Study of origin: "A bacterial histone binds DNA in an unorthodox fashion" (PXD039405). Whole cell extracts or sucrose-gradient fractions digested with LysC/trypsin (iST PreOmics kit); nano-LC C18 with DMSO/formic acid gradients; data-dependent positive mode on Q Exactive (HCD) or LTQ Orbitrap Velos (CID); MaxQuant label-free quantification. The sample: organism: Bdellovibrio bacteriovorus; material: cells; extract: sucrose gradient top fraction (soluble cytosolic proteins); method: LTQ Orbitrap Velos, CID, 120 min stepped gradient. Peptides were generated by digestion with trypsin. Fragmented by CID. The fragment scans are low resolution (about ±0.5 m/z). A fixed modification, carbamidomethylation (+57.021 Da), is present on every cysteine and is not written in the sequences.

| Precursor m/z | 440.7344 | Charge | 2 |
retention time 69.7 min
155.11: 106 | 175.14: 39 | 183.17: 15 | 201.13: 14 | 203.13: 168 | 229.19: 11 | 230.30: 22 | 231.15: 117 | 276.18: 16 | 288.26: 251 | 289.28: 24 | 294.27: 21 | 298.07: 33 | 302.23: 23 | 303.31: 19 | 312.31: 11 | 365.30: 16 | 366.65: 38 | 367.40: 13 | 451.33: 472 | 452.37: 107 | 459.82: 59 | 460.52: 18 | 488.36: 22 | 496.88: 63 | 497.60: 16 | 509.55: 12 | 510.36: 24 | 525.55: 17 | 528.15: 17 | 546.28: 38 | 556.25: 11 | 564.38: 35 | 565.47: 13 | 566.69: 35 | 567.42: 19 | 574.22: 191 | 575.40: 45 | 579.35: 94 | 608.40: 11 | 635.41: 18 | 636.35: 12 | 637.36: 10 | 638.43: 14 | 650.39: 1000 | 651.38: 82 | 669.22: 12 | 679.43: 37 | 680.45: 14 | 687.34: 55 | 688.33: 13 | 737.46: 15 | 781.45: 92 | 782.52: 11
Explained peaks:
mz,ion
175.14,y_1 +R
288.26,y_2 +L
451.33,y_3 +Y
564.38,y_4 +L
679.43,y_5 +D
298.07,b_3-H2O
574.22,b_5-H2O
687.34,b_6-H2O
452.37,y_3 13C
565.47,y_4 13C
575.40,b_5-H2O 13C
680.45,y_5 13C
688.33,b_6-H2O 13C
Best candidate: EADLYLR via the M+1 peak - 85% or VMAFEGVK - 10%
Modifications: none | Calculated mass: 878.4498 Da | Cleavages seen: 5 of 6 | Observed mass: 879.454 Da (M+1 peak) | Order not fixed by the main ion series: E1-A2